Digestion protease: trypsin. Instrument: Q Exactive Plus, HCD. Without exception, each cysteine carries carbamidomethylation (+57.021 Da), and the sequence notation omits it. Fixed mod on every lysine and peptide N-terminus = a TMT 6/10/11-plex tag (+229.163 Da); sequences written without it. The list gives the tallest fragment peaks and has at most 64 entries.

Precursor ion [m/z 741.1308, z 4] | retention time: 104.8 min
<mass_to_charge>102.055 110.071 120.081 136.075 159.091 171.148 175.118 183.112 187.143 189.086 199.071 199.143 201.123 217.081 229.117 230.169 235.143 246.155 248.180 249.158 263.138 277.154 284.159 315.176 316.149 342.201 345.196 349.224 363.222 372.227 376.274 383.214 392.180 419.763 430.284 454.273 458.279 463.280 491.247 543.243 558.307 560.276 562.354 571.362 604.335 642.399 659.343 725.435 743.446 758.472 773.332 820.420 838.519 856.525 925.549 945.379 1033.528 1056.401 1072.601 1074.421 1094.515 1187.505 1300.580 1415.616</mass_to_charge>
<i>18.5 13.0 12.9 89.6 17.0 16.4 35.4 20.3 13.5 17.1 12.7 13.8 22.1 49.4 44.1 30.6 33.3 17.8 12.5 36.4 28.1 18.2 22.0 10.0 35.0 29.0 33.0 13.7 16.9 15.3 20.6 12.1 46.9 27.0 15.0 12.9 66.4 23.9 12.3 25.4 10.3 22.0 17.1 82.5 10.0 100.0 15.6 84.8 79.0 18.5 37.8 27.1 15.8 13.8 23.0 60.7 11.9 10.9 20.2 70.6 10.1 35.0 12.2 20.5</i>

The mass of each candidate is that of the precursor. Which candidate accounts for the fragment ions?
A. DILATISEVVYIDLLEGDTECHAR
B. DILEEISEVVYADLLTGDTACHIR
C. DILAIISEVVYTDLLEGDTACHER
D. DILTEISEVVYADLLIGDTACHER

A, peptide DILATISEVVYIDLLEGDTECHAR. Tally of matched b and y ions: 17 for A, 4 for B, 11 for C and 6 for D.

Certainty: 99%
Annotated peaks:
imm. E 102.055
imm. H 110.071
imm. Y 136.075
internal-VV-CO 171.148
y1 175.118
internal-IS-H2O 183.112
internal-SE-CO 189.086
internal-SE-H2O 199.071
internal-VV 199.143
internal-IS 201.123
internal-SE 217.081
internal-EV 229.117
tag ion 230.169
internal-VY-CO 235.143
y2 246.155
internal-YI-CO 249.158
internal-VY 263.138
internal-YI 277.154
internal-SEV 316.149
internal-IDL 342.201
b1 345.196
y3 383.214
internal-YID 392.180
a2 430.284
b2 458.279
internal-EVVY 491.247
y4 543.243
b3 571.362
b4 642.399
b5-H2O 725.435
b5 743.446
y6 773.332
b6-H2O 838.519
b6 856.525
b7-H2O 925.549
y8 945.379
y9-H2O 1056.401
b8 1072.601
y9 1074.421
y10 1187.505
y11 1300.580
y12 1415.616